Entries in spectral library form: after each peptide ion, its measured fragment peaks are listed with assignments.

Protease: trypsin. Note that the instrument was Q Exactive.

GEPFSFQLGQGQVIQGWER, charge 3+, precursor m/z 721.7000
(102.059 20)[immonium E] (120.083 18)[immonium F] (129.068 15) (173.132 17) (175.122 15)[y1] (185.089 16)
(185.167 21) (187.074 28)[b2] (201.129 18) (215.140 23) (217.123 19) (229.158 34)
(240.137 25) (241.089 15) (243.139 22) (244.100 17) (244.130 28) (245.118 16)
(259.146 19) (260.132 17) (284.129 15)[b3] (284.162 21) (286.140 17) (299.177 19)[int QLG]
(304.164 23)[y2] (332.161 17)[int PFS] (357.172 20) (363.167 15)[int SFQ] (371.152 17) (378.702 15)
(383.191 18) (416.266 39) (430.198 17) (443.220 15) (455.255 15) (492.757 24)
(514.259 15) (520.269 23) (521.777 14) (531.295 26) (547.268 54)[y4] (550.255 19)
(556.278 16) (557.272 14) (583.330 16) (588.315 95) (590.314 17) (610.321 20)
(627.352 24) (658.306 21)[y5-NH3] (675.327 86)[y5] (687.382 96) (756.394 22) (788.410 94)[y6]
(793.355 15)[b7] (798.409 18) (816.426 100) (885.437 55) (887.469 33)[y7] (929.511 88)
(967.496 33) (979.498 26) (1028.572 27) (1142.581 21)
Match probability: 0.99